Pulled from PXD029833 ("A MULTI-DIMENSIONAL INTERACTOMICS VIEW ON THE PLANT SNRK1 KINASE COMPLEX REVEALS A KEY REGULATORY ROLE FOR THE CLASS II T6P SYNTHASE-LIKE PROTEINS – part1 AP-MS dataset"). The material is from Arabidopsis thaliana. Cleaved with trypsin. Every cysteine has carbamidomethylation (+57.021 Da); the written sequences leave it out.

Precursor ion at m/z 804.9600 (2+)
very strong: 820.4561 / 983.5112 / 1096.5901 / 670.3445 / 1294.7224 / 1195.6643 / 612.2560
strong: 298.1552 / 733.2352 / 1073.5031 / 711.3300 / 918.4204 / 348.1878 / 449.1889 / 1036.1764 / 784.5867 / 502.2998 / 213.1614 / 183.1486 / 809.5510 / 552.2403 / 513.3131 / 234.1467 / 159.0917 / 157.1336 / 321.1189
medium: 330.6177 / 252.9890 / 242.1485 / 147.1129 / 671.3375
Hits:
1) KWVVIYPVYINSK 98%
Mods: none | Elemental formula: C80H121N17O18 | Calculated mass: 1607.9076 Da | Precursor error: -1.3 ppm | Share of listed intensity explained: 46% | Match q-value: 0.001 | Residues the ladder does not order: K1-W2, P7-I10
Fragment ions:
* 147.1129 = y1
* 159.0917 = Imm-W
* 234.1467 = y2
* 298.1552 = b2-NH3
* 348.1878 = y3
* 513.3131 = b4
* 820.4561 = y7
* 983.5112 = y8
* 1096.5901 = y9
* 1195.6643 = y10
* 1294.7224 = y11